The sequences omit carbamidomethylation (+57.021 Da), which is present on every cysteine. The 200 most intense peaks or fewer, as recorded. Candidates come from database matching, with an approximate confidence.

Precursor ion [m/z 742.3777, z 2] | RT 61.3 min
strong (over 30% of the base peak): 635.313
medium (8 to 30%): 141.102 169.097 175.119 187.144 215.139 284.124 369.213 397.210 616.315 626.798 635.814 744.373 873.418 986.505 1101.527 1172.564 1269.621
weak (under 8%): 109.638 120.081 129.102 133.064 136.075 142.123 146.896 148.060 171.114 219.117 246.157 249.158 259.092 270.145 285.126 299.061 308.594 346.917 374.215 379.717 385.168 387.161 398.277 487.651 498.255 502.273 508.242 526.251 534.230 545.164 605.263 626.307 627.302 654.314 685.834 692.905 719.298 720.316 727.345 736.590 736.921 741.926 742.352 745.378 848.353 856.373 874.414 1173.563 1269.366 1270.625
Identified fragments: 175.119 is y1 | 246.157 is y2 | 374.215 is y3 | 502.273 is y4 | 616.315 is y5 | 744.373 is y6 | 873.418 is y7 | 986.505 is y8 | 1101.527 is y9 | 1172.564 is y10 | 1269.621 is y11 | 635.313 is y11++ | 685.834 is y12++ | 215.139 is b2 | 498.255 is b5 | 727.345 is y6-NH3 | 626.307 is y11-H2O++ | 626.798 is y11-NH3++ | 187.144 is a2 | 141.102 is internal PA-CO | 169.097 is internal PA | 270.145 is internal TPA | 284.124 is internal PAD | 397.210 is internal PADL | 526.251 is internal PADLE | 654.314 is internal PADLEQ | 285.126 is internal PAD M+1 | 627.302 is y11-NH3++ M+1 | 635.814 is y11++ M+1 | 745.378 is y6 M+1 | 874.414 is y7 M+1 | 1173.563 is y10 M+1 | 1270.625 is y11 M+1
What it could be:
#1 ITPADLEQNQQAR: high
Calculated monoisotopic mass: 1482.7427 Da
Precursor mass error: -1.2 ppm
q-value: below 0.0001
Protein: Penicillin-binding protein activator LpoA (lpoA, P45464)
Protein positions: 125-137
Stretches of unproven order: none

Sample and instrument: Species listed for the study: Escherichia coli and Bacillus subtilis subsp. subtilis 6051-HGW. The sample: strain: K12; material: cells; medium: M9 minimal medium with glucose; treatment: glucose-2-13C labeling; dose: 0% 13C2 glucose (natural abundance). The enzyme used for digestion was trypsin. Spectra from Q Exactive Plus, fragmentation method HCD.